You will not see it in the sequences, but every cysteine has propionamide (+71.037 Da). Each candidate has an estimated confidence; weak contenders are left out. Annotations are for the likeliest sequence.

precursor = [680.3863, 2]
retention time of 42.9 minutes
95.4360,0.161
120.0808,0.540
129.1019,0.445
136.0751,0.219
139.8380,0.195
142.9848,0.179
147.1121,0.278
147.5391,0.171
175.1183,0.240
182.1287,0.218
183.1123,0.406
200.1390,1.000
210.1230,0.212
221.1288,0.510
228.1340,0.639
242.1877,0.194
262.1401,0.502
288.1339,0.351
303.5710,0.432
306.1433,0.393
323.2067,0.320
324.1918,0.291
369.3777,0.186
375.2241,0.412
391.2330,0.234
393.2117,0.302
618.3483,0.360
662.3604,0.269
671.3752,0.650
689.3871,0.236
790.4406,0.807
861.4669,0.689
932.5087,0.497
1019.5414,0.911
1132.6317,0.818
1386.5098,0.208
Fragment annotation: y1 at 175.1183 | y6 at 618.3483 | y7 at 689.3871 | y8 at 790.4406 | y9 at 861.4669 | y10 at 932.5087 | y11 at 1019.5414 | y12 at 1132.6317 | b2 at 228.1340 | b7 at 671.3752 | b2-H2O at 210.1230 | b3-H2O at 323.2067 | b3-NH3 at 324.1918 | a2 at 200.1390
Candidate sequences:
1. QVLSAATATVSVGR (99%)
PTMs: none
Elemental formula: C57H102N18O20
Matched intensity: 53%
Bonds covered: 8 of 13
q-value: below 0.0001
Neutral mass: 1358.758 Da
Residues whose order the peaks leave open: Q1-V2, T9-G13

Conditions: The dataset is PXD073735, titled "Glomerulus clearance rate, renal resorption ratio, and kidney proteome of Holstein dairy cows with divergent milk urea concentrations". The sample analysed here came from Bos taurus. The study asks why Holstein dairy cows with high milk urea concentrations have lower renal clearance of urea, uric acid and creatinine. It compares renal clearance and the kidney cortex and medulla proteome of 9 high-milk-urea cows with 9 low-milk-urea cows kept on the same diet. Recorded for this sample: strain: German Holstein; material: kidney cortex and medulla; medium: total mixed ration, 15% crude protein. Proteolysis: trypsin. Run on Q Exactive HF.